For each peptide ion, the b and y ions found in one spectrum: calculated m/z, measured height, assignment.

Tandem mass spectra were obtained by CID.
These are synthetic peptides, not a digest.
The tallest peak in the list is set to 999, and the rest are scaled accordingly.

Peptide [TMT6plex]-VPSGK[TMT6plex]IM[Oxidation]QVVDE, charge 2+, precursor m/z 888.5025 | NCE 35
(329.239 270)(b1) (513.323 20)(b3) (520.847 50)(b6++) (570.345 20)(b4) (594.365 50)(b7++)
(658.394 180)(b8++) (675.860 280)(y10++) (707.928 340)(b9++) (724.387 140)(y11++) (736.318 20)(y6)
(757.462 509)(b10++) (814.976 999)(b11++) (849.402 10)(y7) (927.603 40)(b5) (1040.687 60)(b6)
(1187.722 20)(b7) (1263.682 20)(y9) (1447.766 330)(y11)

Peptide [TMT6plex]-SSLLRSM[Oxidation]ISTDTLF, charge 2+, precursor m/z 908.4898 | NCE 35
(317.202 22)(b1) (404.234 22)(b2) (510.789 56)(b7++) (517.318 45)(b3) (567.331 22)(b8++)
(596.293 34)(y5) (610.847 22)(b9++) (630.402 101)(b4) (661.371 56)(b10++) (683.325 22)(y6)
(706.876 11)(y12++) (718.884 999)(b11++) (750.392 11)(y13++) (769.408 573)(b12++) (786.503 67)(b5)
(796.409 22)(y7) (825.950 651)(b13++) (873.536 22)(b6) (1020.571 34)(b7) (1133.655 56)(b8)
(1186.577 11)(y10) (1220.687 22)(b9) (1299.661 22)(y11) (1321.735 11)(b10) (1436.762 22)(b11)
(1499.777 11)(y13) (1537.809 11)(b12)

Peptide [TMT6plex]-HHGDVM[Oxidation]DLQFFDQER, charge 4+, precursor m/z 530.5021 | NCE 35
(175.119 40)(y1) (216.614 10)(y3++) (274.127 20)(y4++) (281.158 10)(b3++) (304.162 40)(y2)
(308.152 20)(b6+++) (338.672 30)(b4++) (346.494 70)(b7+++) (347.661 150)(y5++) (367.229 40)(b1)
(384.189 400)(b8+++) (388.206 20)(b5++) (421.196 390)(y6++) (426.875 629)(b9+++) (432.220 90)(y3)
(461.724 70)(b6++) (475.898 629)(b10+++) (485.225 270)(y7++) (504.288 90)(b2) (519.237 500)(b7++)
(524.920 60)(b11+++) (541.767 60)(y8++) (547.247 330)(y4) (561.310 30)(b3) (563.263 60)(b12+++)
(575.779 519)(b8++) (584.926 70)(y14+++) (599.280 30)(y9++) (605.949 70)(b13+++) (639.809 999)(b9++)
(648.963 100)(b14+++) (672.798 30)(y10++) (676.336 30)(b4) (694.315 360)(y5) (713.343 619)(b10++)
(722.332 10)(y11++) (779.846 20)(y12++) (786.877 30)(b11++) (808.357 10)(y13++) (841.384 360)(y6)
(844.390 10)(b12++) (969.442 80)(y7)

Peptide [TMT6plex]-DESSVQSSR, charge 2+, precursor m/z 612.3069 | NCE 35
(175.119 100)(y1) (239.124 30)(y4++) (262.151 60)(y2) (288.659 20)(y5++) (332.175 160)(y6++)
(345.197 739)(b1) (349.183 130)(y3) (440.212 40)(y8++) (474.240 619)(b2) (477.242 120)(y4)
(561.272 290)(b3) (576.310 440)(y5) (648.304 579)(b4) (663.342 170)(y6) (747.372 929)(b5)
(750.374 999)(y7) (875.431 929)(b6) (879.417 949)(y8) (962.463 340)(b7) (1049.495 350)(b8)

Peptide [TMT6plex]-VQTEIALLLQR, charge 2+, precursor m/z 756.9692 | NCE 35
(303.178 40)(y2) (321.719 10)(y5++) (329.239 519)(b1) (416.262 110)(y3) (457.297 330)(b2)
(478.300 10)(y8++) (529.346 180)(y4) (558.345 170)(b3) (642.430 180)(y5) (687.387 739)(b4)
(713.467 380)(y6) (800.472 390)(b5) (826.551 599)(y7) (871.509 779)(b6) (955.594 310)(y8)
(984.593 819)(b7) (1056.641 500)(y9) (1097.677 629)(b8) (1184.700 999)(y10) (1210.761 270)(b9)
(1338.819 160)(b10)